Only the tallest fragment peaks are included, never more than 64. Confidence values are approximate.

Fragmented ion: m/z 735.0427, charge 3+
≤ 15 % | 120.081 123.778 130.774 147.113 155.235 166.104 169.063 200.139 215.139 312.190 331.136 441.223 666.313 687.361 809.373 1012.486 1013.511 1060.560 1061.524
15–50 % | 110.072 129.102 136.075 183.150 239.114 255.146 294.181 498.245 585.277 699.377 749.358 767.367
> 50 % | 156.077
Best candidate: THLQDATPLTLGQEISGWVH
Reliability: 0.90
Other possibilities: none in contention
Elemental formula: C98H151N27O31
Calculated monoisotopic mass: 2202.1069 Da
Error: -0.3 ppm
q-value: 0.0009
Taxon: Bacillus subtilis
Termini: one end was not made by the enzyme
Marked peaks:
m/z 110.072: Imm-H
m/z 156.077: y1
m/z 215.139: internal LT
m/z 239.114: b2
m/z 255.146: y2
m/z 294.181: internal TPL-H2O
m/z 312.190: internal TPL
m/z 441.223: y3
m/z 498.245: y4
m/z 585.277: y5
m/z 666.313: b6
m/z 749.358: b7-H2O
m/z 767.367: b7
m/z 1012.486: y9
m/z 1061.524: b10-NH3

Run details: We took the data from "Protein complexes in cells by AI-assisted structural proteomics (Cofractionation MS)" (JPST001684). The sample originates from Bacillus subtilis subsp. subtilis str. 168. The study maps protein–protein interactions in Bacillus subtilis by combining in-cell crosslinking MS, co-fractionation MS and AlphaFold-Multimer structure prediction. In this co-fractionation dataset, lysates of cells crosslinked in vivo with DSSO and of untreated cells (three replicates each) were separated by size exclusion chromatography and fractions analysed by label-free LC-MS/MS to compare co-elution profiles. Conditions of this sample: strain: 168. Proteins were digested with trypsin. Spectrometer: Q Exactive.